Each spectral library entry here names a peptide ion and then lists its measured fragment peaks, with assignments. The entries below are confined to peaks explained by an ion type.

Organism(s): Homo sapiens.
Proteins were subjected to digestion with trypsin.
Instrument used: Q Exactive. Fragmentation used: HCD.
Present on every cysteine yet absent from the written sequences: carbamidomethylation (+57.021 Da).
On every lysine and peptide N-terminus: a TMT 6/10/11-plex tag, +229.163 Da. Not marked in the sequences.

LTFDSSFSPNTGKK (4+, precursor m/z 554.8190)
-----
[120.081,75] <Imm-F>,
[207.113,7] <internal SF-CO>,
[212.103,6] <internal PN>,
[230.170,42] <whole tag>,
[235.108,6] <internal SF>,
[263.103,5] <internal FD>,
[315.259,6] <a1+>,
[343.254,19] <b1+>,
[368.237,7] <y6+++>,
[376.276,17] <y1+>,
[395.781,18] <y3++>,
[426.293,5] <b2-H2O+>,
[437.300,3] <y4-H2O++>,
[444.302,32] <b2+>,
[446.305,39] <y4++>,
[494.321,6] <y5-H2O++>,
[494.815,14] <y5-NH3++>,
[503.327,52] <y5++>,
[542.848,5] <y6-H2O++>,
[543.342,7] <y6-NH3++>,
[551.854,100] <y6++>,
[563.375,4] <a3+>,
[573.359,3] <b3-H2O+>,
[586.363,3] <y7-H2O++>,
[591.371,24] <b3+>,
[595.370,39] <y7++>,
[668.904,6] <y8++>,
[706.398,50] <b4+>,
[727.426,3] <internal PNTGK>,
[765.435,4] <a5+>,
[775.420,16] <b5-H2O+>,
[793.430,19] <b5+>,
[852.467,13] <a6+>,
[862.452,38] <b6-H2O+>,
[880.463,33] <b6+>,
[999.535,5] <a7+>,
[1027.526,3] <b7+>,
[1114.559,3] <b8+>
-----
Reliability: high

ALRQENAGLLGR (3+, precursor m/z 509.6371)
-----
[158.092,29] <y1-NH3+>,
[175.119,45] <y1+>,
[215.114,17] <y2-NH3+>,
[230.170,100] <whole tag>,
[232.141,12] <y2+>,
[285.700,14] <b3++>,
[301.208,25] <b1+>,
[328.199,13] <y3-NH3+>,
[345.225,18] <y3+>,
[386.296,7] <a2+>,
[414.250,10] <b5++>,
[414.292,30] <b2+>,
[458.308,12] <y4+>,
[471.275,13] <b6++>,
[503.632,9] <prec-H2O+++>,
[515.331,37] <y5+>,
[535.301,69] <b8++>,
[553.367,32] <b3-NH3+>,
[586.366,29] <y6+>,
[591.844,31] <b9++>,
[648.384,9] <b10++>,
[681.423,14] <b4-NH3+>,
[683.384,9] <y7-NH3+>,
[700.410,26] <y7+>,
[810.469,13] <b5-NH3+>,
[829.452,9] <y8+>,
[957.511,12] <y9+>,
[1069.599,17] <b8+>
-----
Reliability: high